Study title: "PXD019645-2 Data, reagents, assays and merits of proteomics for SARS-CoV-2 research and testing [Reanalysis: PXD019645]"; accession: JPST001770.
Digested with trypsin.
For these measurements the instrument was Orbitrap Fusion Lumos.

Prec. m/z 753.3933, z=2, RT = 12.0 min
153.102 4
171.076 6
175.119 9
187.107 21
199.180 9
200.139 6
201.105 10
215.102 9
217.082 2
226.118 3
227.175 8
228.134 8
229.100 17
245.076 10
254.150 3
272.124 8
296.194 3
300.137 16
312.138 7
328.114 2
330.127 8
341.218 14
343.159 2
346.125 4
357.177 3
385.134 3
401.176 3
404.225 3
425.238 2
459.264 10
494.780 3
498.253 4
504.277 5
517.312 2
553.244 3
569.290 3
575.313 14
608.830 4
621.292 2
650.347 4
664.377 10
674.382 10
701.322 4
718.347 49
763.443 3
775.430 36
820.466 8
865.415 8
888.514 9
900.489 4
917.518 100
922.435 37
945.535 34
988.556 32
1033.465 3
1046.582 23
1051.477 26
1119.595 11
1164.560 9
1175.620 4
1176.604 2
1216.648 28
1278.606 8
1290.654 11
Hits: {"STTPMAPGVFLTQR": "confident, 99%"}
Modified residues: none; Precursor error: +0.8 ppm; Matched intensity: 37%; Cleavages seen: 10 of 13; Observed mass: 1504.772 Da; Order taken from the database: S1-T3, T12-Q13
Ions assigned:
917.518: y8+
988.556: y9+
1216.648: y11+
300.137: internal PMA
1119.595: y10+
664.377: y5+
459.264: y8++
175.119: y1+
272.124: b3-H2O+
820.466: y7+
171.076: b2-H2O+
608.830: y11++
650.347: y12-H2O++
900.489: y8-NH3+
494.780: y9++
763.443: y6+
226.118: internal APG
404.225: y3+
254.150: internal PGV
517.312: y4+